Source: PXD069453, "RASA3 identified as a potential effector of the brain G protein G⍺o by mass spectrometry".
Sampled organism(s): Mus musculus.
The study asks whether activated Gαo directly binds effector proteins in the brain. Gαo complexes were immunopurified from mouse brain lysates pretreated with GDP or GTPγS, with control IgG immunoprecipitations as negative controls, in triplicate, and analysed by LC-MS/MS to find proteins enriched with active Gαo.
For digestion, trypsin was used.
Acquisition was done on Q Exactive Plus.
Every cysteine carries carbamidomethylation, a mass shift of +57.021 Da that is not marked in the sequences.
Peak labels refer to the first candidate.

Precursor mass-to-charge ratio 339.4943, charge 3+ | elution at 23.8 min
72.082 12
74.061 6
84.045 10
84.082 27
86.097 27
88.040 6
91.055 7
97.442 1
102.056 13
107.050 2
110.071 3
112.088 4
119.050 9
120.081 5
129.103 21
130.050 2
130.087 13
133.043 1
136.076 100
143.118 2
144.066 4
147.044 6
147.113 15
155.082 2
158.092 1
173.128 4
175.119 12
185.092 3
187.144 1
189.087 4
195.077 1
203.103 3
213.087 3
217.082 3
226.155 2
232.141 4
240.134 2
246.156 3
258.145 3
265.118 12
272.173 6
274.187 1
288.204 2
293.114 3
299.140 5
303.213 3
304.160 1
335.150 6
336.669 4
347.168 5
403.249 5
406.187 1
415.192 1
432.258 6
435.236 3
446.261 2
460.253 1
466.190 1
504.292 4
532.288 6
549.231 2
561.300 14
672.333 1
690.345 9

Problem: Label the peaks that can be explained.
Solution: 147.113 is y1 | 74.061 is y1++ | 303.213 is y2 | 432.258 is y3 | 561.300 is y4 | 690.345 is y5 | 129.103 is y1-H2O | 130.087 is y1-NH3 | 672.333 is y5-H2O | 336.669 is y5-H2O++ | 299.140 is a2 | 415.192 is internal-EER | 84.045 is imm. E-H2O | 84.082 is imm. K-NH3 | 102.056 is imm. E | 112.088 is imm. R-NH3 | 136.076 is imm. Y

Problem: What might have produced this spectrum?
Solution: YYEEERK (prob. 99%)

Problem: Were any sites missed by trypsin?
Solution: 1 skipped, after R6.

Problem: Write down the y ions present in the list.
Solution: y1, y2, y3, y4 and y5.